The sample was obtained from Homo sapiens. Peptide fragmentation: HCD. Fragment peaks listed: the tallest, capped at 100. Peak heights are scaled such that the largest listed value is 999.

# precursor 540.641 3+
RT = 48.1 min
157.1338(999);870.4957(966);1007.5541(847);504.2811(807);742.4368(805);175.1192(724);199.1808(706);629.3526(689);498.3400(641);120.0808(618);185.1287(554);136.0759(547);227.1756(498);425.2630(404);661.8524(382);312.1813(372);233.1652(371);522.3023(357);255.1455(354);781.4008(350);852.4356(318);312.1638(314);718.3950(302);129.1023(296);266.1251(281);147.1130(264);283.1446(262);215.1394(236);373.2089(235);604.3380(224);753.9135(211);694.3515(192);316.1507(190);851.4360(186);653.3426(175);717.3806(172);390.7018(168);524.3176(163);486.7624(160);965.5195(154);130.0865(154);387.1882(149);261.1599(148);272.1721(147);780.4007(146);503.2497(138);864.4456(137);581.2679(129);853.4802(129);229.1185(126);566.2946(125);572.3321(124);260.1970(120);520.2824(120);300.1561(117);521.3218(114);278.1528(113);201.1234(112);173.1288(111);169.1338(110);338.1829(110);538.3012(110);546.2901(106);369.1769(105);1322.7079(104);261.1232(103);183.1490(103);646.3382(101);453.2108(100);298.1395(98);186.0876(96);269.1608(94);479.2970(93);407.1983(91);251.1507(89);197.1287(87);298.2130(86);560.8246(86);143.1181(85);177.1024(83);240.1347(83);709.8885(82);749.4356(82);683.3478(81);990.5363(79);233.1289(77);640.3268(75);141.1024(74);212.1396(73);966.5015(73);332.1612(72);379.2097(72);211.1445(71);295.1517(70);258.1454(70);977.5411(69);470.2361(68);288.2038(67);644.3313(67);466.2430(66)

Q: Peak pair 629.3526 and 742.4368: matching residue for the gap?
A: They sit 113.0842 apart, and that matches leucine or isoleucine (L/I) (residue mass 113.0841).

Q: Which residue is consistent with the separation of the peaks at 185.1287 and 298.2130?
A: With a residue mass of 113.0841, leucine or isoleucine (L/I) matches the gap of 113.0843.

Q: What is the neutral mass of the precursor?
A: 1618.901 Da, where the mass equals 3 times (m/z − 1.00728).

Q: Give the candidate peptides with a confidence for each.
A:
1) LAIDSIHQLGFIHR [firm, 99%]

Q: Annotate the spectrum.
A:
ion	m/z
a2	157.1338
y7	870.4957
y8	1007.5541
y8(2+)	504.2811
y6	742.4368
y1	175.1192
y5	629.3526
immonium F	120.0808
b2	185.1287
y3	425.2630
y11(2+)	661.8524
y2	312.1813
internal FI-CO	233.1652
y12(2+)	718.3950
internal HQ	266.1251
y10(2+)	604.3380
y13(2+)	753.9135
internal IDS	316.1507
y11-NH3(2+)	653.3426
internal AIDS	387.1882
internal FI	261.1599
internal ID	229.1185
y4	572.3321
internal AID	300.1561
y4-NH3(2+)	278.1528
internal SI	201.1234
internal SI-CO	173.1288
internal SIH	338.1829
y11	1322.7079
internal DSIH	453.2108
internal IDS-H2O	298.1395
internal IH	251.1507
b3	298.2130
y9(2+)	560.8246
y12-NH3(2+)	709.8885
y8-NH3	990.5363
internal IHQ	379.2097
y2-NH3	295.1517
internal SIHQ	466.2430